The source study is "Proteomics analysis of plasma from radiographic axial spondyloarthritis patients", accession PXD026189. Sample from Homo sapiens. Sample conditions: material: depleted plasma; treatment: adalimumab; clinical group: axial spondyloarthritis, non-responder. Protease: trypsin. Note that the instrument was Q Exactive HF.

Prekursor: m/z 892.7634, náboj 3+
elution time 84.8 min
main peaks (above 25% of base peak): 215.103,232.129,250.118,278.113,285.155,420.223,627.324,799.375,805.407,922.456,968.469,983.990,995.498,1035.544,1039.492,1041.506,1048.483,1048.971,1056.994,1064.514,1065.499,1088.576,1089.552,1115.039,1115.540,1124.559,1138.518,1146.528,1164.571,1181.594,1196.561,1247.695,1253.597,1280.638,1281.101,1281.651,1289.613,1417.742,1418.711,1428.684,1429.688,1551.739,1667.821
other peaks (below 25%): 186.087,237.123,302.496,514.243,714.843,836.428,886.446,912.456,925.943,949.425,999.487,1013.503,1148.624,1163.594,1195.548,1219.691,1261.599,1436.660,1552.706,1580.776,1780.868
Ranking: {"VANYFDWISYHVGRPFISQ(+0.98)YNV": 0.90}
Modifications: deamidation on Q19; Chemical formula: C128H174N30O34; Calculated mass: 2675.2809 Da; Bonds covered: 14 of 21; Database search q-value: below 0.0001; Organism: Homo sapiens
Ion assignments:
232.13,y2
968.47,y8
1124.56,y9
1181.59,y10
1280.64,y11
1417.74,y12
1580.78,y13
1667.82,y14
1780.87,y15
983.99,y16(2+)
1041.51,y17(2+)
1115.04,y18(2+)
1196.56,y19(2+)
1253.60,y20(2+)
285.16,b3
1552.71,b13
215.10,y2-NH3
1163.59,y10-H2O
1164.57,y10-NH3
1115.54,y18(2+)+i
1281.65,y11+i